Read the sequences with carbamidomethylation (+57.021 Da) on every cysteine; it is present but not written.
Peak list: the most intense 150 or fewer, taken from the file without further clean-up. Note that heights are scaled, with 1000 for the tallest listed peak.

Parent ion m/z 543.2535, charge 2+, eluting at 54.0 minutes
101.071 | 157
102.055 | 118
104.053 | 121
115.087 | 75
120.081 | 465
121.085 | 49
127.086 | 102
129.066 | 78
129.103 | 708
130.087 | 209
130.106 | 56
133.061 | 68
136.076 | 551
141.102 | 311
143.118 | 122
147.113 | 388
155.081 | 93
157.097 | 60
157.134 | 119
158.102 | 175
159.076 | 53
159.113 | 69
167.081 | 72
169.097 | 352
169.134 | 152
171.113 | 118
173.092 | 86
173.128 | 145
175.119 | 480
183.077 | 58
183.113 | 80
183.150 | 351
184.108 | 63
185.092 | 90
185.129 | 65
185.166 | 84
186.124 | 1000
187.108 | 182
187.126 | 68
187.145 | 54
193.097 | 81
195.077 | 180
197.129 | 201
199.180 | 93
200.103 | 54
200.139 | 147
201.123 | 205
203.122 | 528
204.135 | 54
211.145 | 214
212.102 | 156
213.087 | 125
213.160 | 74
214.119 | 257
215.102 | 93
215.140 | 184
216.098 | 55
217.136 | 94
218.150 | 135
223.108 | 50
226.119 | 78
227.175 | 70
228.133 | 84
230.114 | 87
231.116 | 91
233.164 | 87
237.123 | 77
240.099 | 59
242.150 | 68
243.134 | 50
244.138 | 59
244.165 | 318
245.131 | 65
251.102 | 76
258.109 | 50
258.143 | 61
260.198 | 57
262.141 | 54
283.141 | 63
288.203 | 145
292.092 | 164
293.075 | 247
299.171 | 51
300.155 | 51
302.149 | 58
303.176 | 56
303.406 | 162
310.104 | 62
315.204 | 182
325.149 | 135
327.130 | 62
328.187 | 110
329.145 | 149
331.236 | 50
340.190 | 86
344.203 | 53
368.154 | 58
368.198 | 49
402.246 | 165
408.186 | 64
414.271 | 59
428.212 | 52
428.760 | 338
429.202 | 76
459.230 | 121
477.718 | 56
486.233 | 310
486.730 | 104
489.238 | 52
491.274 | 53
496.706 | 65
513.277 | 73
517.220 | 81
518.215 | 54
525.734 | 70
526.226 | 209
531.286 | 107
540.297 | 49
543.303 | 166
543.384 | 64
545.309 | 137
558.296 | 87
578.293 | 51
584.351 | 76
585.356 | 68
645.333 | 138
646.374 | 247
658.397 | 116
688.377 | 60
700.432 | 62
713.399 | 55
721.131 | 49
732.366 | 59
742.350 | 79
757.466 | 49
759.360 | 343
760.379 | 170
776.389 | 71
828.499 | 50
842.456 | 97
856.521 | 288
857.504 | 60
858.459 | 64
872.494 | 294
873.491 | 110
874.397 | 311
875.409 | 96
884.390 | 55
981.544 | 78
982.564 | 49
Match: NPDNNENLR
Match confidence: almost certain, 99%
Modifications: none
Calculated mass: 1084.4897 Da
Mass error: +2.5 ppm
Bond coverage: 8 of 8
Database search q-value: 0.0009
Assigned peaks: y1 at 175.119, y7 at 874.397, y8^2 at 486.233, b2-NH3 at 195.077, y3 at 402.246, b2 at 212.102, y2 at 288.203, y5 at 645.333, immonium E at 102.055, y4 at 531.286, y8^2 M+1 at 486.730, y6-NH3 at 742.350, y4-H2O at 513.277, a2 at 184.108, b3 at 327.130, b3-NH3 at 310.104, y8-NH3^2 at 477.718

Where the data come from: The digesting enzyme was trypsin. MS2 fragmentation method: HCD.